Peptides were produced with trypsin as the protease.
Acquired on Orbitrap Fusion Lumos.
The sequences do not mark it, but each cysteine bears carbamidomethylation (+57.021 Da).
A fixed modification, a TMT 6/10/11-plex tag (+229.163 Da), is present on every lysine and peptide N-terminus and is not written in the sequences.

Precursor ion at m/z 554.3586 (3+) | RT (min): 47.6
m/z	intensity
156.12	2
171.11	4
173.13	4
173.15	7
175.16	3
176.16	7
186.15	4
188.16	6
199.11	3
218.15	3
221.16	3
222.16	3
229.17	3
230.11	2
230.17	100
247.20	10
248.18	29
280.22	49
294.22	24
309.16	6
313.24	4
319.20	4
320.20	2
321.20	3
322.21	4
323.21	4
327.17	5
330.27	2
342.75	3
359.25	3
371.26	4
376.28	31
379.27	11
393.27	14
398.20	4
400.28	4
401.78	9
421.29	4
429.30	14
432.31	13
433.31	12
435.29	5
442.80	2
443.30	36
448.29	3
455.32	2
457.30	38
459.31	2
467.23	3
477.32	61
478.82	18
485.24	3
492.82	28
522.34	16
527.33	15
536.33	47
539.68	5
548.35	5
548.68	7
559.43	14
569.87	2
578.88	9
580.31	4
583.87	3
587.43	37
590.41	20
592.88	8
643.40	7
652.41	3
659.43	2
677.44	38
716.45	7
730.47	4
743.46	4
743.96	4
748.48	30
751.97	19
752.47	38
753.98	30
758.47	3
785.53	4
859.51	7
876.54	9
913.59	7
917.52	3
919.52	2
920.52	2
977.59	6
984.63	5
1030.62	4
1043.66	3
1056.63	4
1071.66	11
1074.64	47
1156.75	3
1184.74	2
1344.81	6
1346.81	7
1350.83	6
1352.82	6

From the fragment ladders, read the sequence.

Neutral mass 1660.054 Da (precursor m/z 554.3586, 3+).

The y series goes from the C-terminus, and its starting value is water plus a proton (19.018):
y1 376.28: +357.26 = K(+229.16)
y2 477.32: +101.04 = T
y3 590.41: +113.09 = L/I
y4 677.44: +87.03 = S
y5 748.48: +71.04 = A
y6 876.54: +128.06 = Q
y7 977.59: +101.05 = T
y8 1074.64: +97.05 = P
From the last y ion up to MH+: 586.42 = K(+229.16) with the terminal +229.16

We read the b series from the N-terminus, starting from a proton (1.007):
b1 587.43: +586.42 = K(+229.16) with the terminal +229.16
b3 785.53: +198.10 = a gap that fits P + T (order open)
b4 913.59: +128.06 = Q
b5 984.63: +71.04 = A
b6 1071.66: +87.03 = S
b7 1184.74: +113.08 = L/I
Gap from the last b ion to MH+ - H2O: 458.31 = a gap that fits K(+229.16) + T (order open)

Peptide matched to the spectrum: KPTQASITK, computed mass 1660.049 Da. The steps do not tell L from I, so the letters chosen there are not shown by the ladders.

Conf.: 99%
Marked peaks:
- PT-CO internal, 171.11
- PT internal, 199.11
- TQ internal, 230.11
- tag ion, 230.17
- b1++, 294.22
- PTQ-H2O internal, 309.16
- PTQ internal, 327.17
- b2++, 342.75
- y1-NH3, 359.25
- y1, 376.28
- b3++, 393.27
- PTQA internal, 398.20
- b4-H2O++, 448.29
- b4++, 457.30
- y2-H2O, 459.31
- y2, 477.32
- PTQAS internal, 485.24
- b5++, 492.82
- b6-H2O++, 527.33
- b6++, 536.33
- precursor-H2O+++, 548.35
- precursor-NH3+++, 548.68
- a1, 559.43
- b7-H2O++, 583.87
- b1, 587.43
- y3, 590.41
- b7++, 592.88
- b8++, 643.40
- y4-H2O, 659.43
- y4, 677.44
- y5-H2O, 730.47
- y5, 748.48
- b3, 785.53
- y6-NH3, 859.51
- y6, 876.54
- b4, 913.59
- y7, 977.59
- b5, 984.63
- a6, 1043.66
- y8-H2O, 1056.63
- b6, 1071.66
- y8, 1074.64
- a7, 1156.75
- b7, 1184.74